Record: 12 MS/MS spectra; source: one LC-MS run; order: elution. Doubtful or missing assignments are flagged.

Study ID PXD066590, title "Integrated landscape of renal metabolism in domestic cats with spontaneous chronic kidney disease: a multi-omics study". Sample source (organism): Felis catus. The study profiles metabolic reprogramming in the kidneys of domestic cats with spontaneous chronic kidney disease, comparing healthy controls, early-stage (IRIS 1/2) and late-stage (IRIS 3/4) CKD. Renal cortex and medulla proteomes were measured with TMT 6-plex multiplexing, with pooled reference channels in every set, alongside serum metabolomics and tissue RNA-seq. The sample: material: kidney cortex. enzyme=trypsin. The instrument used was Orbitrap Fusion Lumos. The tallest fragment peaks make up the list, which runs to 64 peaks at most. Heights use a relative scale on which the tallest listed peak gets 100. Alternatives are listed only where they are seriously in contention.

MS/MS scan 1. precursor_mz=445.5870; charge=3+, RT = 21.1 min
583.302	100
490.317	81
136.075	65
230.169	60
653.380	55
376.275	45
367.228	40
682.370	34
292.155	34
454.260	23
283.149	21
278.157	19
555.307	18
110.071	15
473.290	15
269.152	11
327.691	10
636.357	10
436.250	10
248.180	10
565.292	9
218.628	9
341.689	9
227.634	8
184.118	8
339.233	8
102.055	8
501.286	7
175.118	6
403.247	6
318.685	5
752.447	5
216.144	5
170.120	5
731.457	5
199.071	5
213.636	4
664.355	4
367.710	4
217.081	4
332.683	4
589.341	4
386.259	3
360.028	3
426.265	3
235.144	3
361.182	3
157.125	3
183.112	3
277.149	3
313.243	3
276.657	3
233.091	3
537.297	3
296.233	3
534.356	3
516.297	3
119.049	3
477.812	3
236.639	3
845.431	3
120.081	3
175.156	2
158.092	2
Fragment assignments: imm E at 102.06, imm H at 110.07, imm Y at 136.08, b_1++ at 184.12, internal SE-H2O at 199.07, internal SE at 217.08, b_2-H2O++ at 218.63, b_2++ at 227.63, tag ion at 230.17, b_3-H2O++ at 283.15, b_3++ at 292.16, b_4-H2O++ at 332.68, a_1 at 339.23, b_4++ at 341.69, b_1 at 367.23, y_1 at 376.28, a_2 at 426.27, b_2-H2O at 436.25, b_2 at 454.26, y_2-NH3 at 473.29, y_2 at 490.32, a_3 at 555.31, b_3-H2O at 565.29, b_3 at 583.30, y_3-NH3 at 636.36, y_3 at 653.38, b_4-H2O at 664.36, b_4 at 682.37, y_4 at 752.45, b_5 at 845.43
Potential peptides: {"(+229.16)-HSEVYNK(+229.16)": "very high"}
Monoisotopic mass: 1333.7396 Da | Cleavages seen: 6 of 6 | Organism: Felis catus

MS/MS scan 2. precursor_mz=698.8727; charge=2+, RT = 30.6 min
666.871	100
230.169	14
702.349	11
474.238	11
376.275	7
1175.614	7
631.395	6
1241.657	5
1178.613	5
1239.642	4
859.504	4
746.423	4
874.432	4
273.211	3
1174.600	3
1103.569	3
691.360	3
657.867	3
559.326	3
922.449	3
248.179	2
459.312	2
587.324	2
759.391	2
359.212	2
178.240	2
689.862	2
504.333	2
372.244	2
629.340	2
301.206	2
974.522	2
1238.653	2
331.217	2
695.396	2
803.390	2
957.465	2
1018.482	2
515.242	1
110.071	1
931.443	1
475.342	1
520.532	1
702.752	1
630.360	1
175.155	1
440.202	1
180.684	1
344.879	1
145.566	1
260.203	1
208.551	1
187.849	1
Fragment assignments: tag ion at 230.17, a_1 at 331.22, b_1 at 359.21, y_1 at 376.28, y_2-CH4SO at 459.31, b_2 at 474.24, a_3 at 559.33, b_3 at 587.32, y_4-CH4SO at 631.40, parent-CH4SO++ at 666.87, parent-H2O++ at 689.86, y_4 at 695.40, b_4 at 702.35, y_5-CH4SO at 746.42, b_5 at 803.39, y_6-CH4SO at 859.50, b_6 at 874.43, b_7-CH4SO at 957.47
Potential peptides: {"(+229.16)-EDIDTAM(+15.99)K(+229.16)": "very high"}
Monoisotopic mass: 1395.7321 Da | Cleavages seen: 7 of 7 | Organism: Felis catus

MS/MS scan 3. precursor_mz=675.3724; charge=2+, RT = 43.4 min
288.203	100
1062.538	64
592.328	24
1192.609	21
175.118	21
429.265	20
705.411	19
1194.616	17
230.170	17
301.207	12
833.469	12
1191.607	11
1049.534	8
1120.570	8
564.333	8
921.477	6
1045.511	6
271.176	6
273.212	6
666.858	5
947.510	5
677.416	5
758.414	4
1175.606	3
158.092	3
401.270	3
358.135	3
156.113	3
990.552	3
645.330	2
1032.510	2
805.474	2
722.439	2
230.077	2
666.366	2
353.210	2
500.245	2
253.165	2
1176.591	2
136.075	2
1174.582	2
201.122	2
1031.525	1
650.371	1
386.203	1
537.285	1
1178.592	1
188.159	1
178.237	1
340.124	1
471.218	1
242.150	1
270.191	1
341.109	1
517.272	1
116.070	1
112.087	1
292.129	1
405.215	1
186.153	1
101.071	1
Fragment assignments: imm Q at 101.07, imm R-NH3 at 112.09, imm Y at 136.08, y_1-NH3 at 158.09, y_1 at 175.12, internal ND at 230.08, tag ion at 230.17, internal LQ at 242.15, y_2-H2O at 270.19, y_2-NH3 at 271.18, a_1 at 273.21, y_2 at 288.20, internal QY at 292.13, b_1 at 301.21, internal QND at 358.14, y_3-NH3 at 386.20, a_2 at 401.27, internal QYL at 405.22, b_2 at 429.27, internal LQND at 471.22, y_4-NH3 at 500.25, y_4 at 517.27, a_3 at 564.33, b_3 at 592.33, y_5 at 645.33, parent-H2O++ at 666.37, parent-NH3++ at 666.86, a_4 at 677.42, b_4 at 705.41, y_6 at 758.41, a_5 at 805.47, b_5 at 833.47, y_7 at 921.48, b_6 at 947.51, y_8-H2O at 1031.53, y_8-NH3 at 1032.51, b_7-NH3 at 1045.51, y_8 at 1049.53, b_7 at 1062.54
Potential peptides: {"(+229.16)-AQYLQNDIR": "very high"}
Monoisotopic mass: 1348.7302 Da | Cleavages seen: 8 of 8 | Organism: Felis catus

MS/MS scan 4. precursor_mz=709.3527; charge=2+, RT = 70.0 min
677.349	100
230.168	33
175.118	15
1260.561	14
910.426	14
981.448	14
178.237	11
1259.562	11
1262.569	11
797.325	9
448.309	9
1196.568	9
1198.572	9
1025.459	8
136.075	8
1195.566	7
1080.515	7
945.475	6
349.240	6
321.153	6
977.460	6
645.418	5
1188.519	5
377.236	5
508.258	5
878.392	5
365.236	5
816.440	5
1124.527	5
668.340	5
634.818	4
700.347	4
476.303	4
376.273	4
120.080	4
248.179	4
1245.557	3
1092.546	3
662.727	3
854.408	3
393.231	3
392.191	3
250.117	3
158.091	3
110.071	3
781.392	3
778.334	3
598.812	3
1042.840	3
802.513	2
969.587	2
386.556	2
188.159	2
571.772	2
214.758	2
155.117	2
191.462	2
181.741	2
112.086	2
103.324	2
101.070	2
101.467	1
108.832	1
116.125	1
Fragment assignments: imm R-NH3 at 112.09, imm Y at 136.08, y_1-NH3 at 158.09, y_1 at 175.12, tag ion at 230.17, y_2-NH3 at 321.15, a_1 at 365.24, b_1 at 393.23, b_2 at 508.26, parent-H2O++ at 700.35, y_6 at 781.39, b_4 at 797.33, b_6 at 981.45, y_8 at 1025.46, b_7 at 1080.52
Potential peptides: {"(+229.16)-YDEC(+57.02)LAVYR": "very high"}
Monoisotopic mass: 1416.6910 Da | Cleavages seen: 7 of 8 | Organism: Felis catus

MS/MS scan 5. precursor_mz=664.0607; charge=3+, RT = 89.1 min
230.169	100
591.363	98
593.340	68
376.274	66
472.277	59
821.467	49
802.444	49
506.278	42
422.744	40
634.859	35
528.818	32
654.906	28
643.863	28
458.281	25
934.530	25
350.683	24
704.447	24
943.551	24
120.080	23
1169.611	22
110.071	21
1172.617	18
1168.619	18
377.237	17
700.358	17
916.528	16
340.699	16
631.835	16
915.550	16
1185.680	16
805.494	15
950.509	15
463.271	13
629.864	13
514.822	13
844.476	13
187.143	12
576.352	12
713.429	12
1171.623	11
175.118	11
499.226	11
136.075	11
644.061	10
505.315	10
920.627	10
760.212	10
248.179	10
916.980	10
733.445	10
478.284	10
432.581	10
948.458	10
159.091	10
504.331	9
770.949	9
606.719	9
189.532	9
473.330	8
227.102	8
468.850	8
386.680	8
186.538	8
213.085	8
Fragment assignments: tag ion at 230.17, y_1 at 376.27, b_6++ at 422.74, b_7-H2O++ at 463.27, b_7++ at 472.28, y_2 at 504.33, b_8++ at 528.82, y_3 at 591.36, b_9++ at 593.34, b_10-H2O++ at 634.86, b_10++ at 643.86, y_4 at 704.45, y_5 at 805.49, b_6 at 844.48, a_7 at 915.55, y_6-H2O at 916.53, y_6 at 934.53, b_7 at 943.55, b_9 at 1185.68
Potential peptides: {"(+229.16)-RGNVSTVIETISQK(+229.16)": "very high"}
Monoisotopic mass: 1989.1624 Da | Cleavages seen: 8 of 13 | Organism: Felis catus

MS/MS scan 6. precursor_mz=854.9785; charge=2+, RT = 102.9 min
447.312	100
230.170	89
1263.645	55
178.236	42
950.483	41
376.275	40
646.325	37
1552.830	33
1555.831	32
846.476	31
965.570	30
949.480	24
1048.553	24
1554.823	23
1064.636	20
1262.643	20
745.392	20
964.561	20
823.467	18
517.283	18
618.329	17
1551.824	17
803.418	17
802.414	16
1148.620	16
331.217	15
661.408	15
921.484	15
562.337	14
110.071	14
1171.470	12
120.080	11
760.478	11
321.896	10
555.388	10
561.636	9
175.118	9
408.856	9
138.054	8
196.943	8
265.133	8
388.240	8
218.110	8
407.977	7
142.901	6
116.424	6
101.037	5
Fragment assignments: imm F at 120.08, tag ion at 230.17, b_1 at 331.22, y_1 at 376.28, b_2 at 388.24, y_2 at 447.31, b_3 at 517.28, y_3 at 562.34, a_4 at 618.33, b_4 at 646.33, y_4 at 661.41, b_5 at 745.39, y_5 at 760.48, b_6 at 802.41, a_7 at 921.48, b_7 at 949.48, y_7 at 964.56, b_8 at 1048.55, b_10 at 1262.64
Potential peptides: {"(+229.16)-TGEEVGFVVDAK(+229.16)": "very high"}
Monoisotopic mass: 1707.9449 Da | Cleavages seen: 11 of 11 | Organism: Felis catus

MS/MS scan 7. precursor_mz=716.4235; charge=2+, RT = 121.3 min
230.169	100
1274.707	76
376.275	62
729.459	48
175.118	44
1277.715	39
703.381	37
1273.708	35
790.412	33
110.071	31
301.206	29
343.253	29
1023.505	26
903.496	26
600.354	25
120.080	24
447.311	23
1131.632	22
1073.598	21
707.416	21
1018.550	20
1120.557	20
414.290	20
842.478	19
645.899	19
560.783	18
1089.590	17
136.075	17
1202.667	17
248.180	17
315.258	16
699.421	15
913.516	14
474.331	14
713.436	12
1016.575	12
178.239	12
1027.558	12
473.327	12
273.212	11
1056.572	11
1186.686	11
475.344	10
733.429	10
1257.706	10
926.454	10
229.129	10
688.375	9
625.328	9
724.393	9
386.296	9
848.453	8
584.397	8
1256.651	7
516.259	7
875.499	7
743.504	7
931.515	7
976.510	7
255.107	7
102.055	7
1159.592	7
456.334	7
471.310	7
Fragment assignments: y_1 at 175.12, y_2-NH3 at 229.13, tag ion at 230.17, a_1 at 273.21, b_1 at 301.21, a_2 at 386.30, b_2 at 414.29, a_3 at 473.33, b_5 at 703.38, parent-H2O++ at 707.42, y_7 at 729.46, b_6 at 790.41, a_7 at 875.50, b_7 at 903.50, y_9 at 931.52, b_8 at 1016.58, y_10 at 1018.55, b_9 at 1073.60, y_11 at 1131.63, b_10 at 1186.69
Potential peptides: {"(+229.16)-ALSSDSILGLAR": "very high"}
Monoisotopic mass: 1430.8296 Da | Cleavages seen: 10 of 11 | Organism: Felis catus

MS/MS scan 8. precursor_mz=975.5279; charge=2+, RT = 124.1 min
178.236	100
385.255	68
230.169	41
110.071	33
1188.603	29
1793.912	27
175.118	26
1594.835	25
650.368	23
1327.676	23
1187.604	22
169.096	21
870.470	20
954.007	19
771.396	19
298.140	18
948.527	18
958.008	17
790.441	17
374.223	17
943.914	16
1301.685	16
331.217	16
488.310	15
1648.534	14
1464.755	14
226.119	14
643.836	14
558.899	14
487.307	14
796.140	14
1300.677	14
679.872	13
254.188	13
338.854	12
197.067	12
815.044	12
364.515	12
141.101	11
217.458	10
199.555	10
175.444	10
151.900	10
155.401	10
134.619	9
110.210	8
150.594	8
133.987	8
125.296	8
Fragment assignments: y_1 at 175.12, tag ion at 230.17, b_2 at 374.22, b_3 at 487.31, b_4 at 650.37, y_8 at 790.44, b_8 at 948.53, y_13 at 1187.60, y_13 13C at 1188.60, y_14 at 1300.68, y_14 13C at 1301.69
Potential peptides: {"(+229.16)-GSIYIGGAPDVSTLTGGR": "high"}
Monoisotopic mass: 1949.0421 Da | Cleavages seen: 7 of 17 | Organism: Felis catus

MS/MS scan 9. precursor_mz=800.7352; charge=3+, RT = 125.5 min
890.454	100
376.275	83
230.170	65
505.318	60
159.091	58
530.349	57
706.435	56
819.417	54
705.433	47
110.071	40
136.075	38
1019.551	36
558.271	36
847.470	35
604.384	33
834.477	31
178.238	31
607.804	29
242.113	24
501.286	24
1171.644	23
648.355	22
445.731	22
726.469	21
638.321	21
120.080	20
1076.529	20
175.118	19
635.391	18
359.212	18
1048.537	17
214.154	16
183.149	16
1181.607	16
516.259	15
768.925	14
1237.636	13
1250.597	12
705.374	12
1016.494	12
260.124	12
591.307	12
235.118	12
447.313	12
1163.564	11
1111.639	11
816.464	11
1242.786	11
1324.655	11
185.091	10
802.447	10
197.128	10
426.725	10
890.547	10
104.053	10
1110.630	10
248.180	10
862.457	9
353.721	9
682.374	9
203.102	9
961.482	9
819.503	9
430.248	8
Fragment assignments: imm M at 104.05, imm F at 120.08, imm W at 159.09, tag ion at 230.17, y_1 at 376.28, b_2 at 430.25, b_3 at 501.29, y_2 at 505.32, y_3 at 604.38, b_4 at 648.36, b_5 at 705.37, y_4 at 705.43, y_5-H2O at 816.46, b_6 at 819.42, y_5 at 834.48, a_7 at 862.46, b_7 at 890.45, y_7 at 1019.55, a_8 at 1048.54, b_8 at 1076.53, b_9 at 1163.56, y_9 at 1237.64, b_10 at 1250.60, y_10 at 1324.66
Potential peptides: {"(+229.16)-AEAFGNAWSSMGQETVEK(+229.16)": "very high"}
Monoisotopic mass: 2399.1833 Da | Cleavages seen: 15 of 17 | Organism: Felis catus

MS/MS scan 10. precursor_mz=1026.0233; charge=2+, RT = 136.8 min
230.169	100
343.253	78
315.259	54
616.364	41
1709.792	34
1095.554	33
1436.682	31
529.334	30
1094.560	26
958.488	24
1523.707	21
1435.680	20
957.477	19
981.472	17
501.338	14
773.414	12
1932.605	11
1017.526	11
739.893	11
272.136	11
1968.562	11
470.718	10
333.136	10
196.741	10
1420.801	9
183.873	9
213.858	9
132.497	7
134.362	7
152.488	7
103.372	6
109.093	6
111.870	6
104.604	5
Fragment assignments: tag ion at 230.17, y_2-NH3 at 272.14, a_1 at 315.26, b_1 at 343.25, a_2 at 501.34, b_2 at 529.33, b_3 at 616.36, y_9 at 981.47, y_10 at 1094.56, y_13 at 1435.68, y_13 13C at 1436.68
Potential peptides: {"(+229.16)-LWSPEDITSVGNAYNR": "high"}
Monoisotopic mass: 2050.0323 Da | Cleavages seen: 5 of 15 | Organism: Felis catus

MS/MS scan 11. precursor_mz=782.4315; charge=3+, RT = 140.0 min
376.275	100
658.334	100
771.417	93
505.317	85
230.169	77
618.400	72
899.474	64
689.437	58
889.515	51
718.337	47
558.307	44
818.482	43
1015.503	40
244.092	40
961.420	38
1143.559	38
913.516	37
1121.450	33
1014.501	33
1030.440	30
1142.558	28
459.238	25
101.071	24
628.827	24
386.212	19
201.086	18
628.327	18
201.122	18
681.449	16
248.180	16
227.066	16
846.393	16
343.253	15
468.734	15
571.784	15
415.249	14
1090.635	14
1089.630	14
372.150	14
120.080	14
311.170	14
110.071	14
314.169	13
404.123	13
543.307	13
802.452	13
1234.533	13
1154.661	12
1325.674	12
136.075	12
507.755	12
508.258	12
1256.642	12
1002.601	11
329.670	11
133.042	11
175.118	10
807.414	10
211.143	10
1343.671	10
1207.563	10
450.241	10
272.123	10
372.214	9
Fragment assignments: none
Potential peptides: unknown

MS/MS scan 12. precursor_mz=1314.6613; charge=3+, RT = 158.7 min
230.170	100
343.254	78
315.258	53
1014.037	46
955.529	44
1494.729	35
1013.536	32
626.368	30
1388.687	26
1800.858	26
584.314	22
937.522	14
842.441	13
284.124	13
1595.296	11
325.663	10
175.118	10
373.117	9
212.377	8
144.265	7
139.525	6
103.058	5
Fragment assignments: y_1 at 175.12, tag ion at 230.17, internal PAD at 284.12, a_1 at 315.26, b_1 at 343.25, internal PDC(+57.02) at 373.12, y_6 at 584.31, b_4 at 626.37, b_6 at 842.44, b_7-H2O at 937.52, b_7 at 955.53, y_19++ at 1013.54, y_19++ 13C at 1014.04
Potential peptides: {"(+229.16)-LPADESLPDC(+57.02)VFVEDVAVVC(+57.02)EETALITRPGAPSR": "low"}